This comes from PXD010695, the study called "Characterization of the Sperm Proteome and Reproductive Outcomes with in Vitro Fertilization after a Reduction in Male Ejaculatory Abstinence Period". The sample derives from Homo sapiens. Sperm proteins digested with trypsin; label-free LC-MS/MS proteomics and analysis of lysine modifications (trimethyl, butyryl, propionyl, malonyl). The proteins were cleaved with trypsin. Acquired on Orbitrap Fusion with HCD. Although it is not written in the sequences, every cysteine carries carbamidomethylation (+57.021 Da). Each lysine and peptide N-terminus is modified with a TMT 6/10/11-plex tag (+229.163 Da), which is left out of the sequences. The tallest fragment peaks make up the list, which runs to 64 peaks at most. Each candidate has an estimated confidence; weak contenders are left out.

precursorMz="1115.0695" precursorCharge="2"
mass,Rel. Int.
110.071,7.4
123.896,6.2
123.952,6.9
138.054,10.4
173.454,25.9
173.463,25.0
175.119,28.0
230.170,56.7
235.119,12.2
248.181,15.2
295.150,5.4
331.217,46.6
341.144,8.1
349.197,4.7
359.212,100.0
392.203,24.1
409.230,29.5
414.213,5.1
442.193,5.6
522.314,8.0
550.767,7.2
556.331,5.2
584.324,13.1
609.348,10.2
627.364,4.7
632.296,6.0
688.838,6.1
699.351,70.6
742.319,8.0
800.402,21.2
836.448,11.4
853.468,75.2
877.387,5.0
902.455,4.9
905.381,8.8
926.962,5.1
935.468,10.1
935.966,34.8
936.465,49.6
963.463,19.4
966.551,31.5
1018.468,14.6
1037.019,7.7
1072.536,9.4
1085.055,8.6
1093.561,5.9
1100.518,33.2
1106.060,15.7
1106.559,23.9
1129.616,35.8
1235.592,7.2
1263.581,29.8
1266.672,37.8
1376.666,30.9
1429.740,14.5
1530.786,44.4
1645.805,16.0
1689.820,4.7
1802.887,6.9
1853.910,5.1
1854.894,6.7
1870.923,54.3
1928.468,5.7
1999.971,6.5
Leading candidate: EPQDTYHYLPFSLPHR (prob. 0.99)
Calculated mass: 2228.1217 Da; Error: +1.2 ppm; Bonds covered: 12 of 15; Order not shown by the fragments: P2-Q3, P10-F11, P14-H15
Fragment ions: 175.119 is y1 +R, 409.230 is y3 +PH, 522.314 is y4 +L, 609.348 is y5 +S, 853.468 is y7 +PF, 966.551 is y8 +L, 1129.616 is y9 +Y, 1266.672 is y10 +H, 1429.740 is y11 +Y, 1530.786 is y12 +T, 1645.805 is y13 +D, 1870.923 is y15 +PQ, 935.966 is y15++, 359.212 is b1 +E, 584.324 is b3 +PQ, 699.351 is b4 +D, 800.402 is b5 +T, 963.463 is b6 +Y, 1100.518 is b7 +H, 1263.581 is b8 +Y, 632.296 is b8++, 1376.666 is b9 +L, 688.838 is b9++, 295.150 is y2-NH3, 392.203 is y3-NH3, 836.448 is y7-NH3, 1853.910 is y15-NH3, 926.962 is y15-H2O++, 1689.820 is b12-H2O, 1802.887 is b13-H2O, 331.217 is a1, 556.331 is a3, 935.468 is a6, 1235.592 is a8, 1106.060 is p-H2O++, 1106.559 is p-NH3++, 235.119 is int(PH), 341.144 is int(PQD), 414.213 is int(HYL), 442.193 is int(PQDT), 742.319 is int(PQDTYH), 110.071 is immonium H, 230.170 is tag ion, 936.465 is y15++ isotope